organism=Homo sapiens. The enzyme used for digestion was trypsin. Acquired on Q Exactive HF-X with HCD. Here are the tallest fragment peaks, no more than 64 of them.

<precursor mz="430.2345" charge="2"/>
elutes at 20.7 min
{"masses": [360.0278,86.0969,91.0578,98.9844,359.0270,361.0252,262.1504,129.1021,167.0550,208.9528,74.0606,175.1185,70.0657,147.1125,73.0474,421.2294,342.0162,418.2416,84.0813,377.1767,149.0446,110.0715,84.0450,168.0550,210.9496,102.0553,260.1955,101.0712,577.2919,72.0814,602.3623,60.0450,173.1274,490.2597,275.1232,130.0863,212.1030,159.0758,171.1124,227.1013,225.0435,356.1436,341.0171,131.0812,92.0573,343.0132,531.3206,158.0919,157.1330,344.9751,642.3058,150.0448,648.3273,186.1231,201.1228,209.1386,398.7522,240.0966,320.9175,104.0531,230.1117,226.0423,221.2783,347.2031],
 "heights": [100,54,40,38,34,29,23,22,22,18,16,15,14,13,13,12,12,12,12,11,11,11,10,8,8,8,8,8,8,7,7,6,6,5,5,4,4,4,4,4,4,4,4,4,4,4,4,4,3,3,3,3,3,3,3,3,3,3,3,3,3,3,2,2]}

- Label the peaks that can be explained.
  175.1185	y1
347.2031	y3
418.2416	y4
531.3206	y5
602.3623	y6
158.0919	y1-NH3
240.0966	b2-H2O
101.0712	a1
230.1117	a2
421.2294	p-H2O^2
74.0606	Imm-T
84.0450	Imm-E-H2O
86.0969	Imm-L/I
102.0553	Imm-E

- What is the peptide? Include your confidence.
  QEAIATAR (secure)
Looks chimeric with: TGKPEEASLDSR (3+), giving b2 159.0758, y2 262.1504, y3 377.1767, y4 490.2597, y5 577.2919, b6 642.3058, y6 648.3273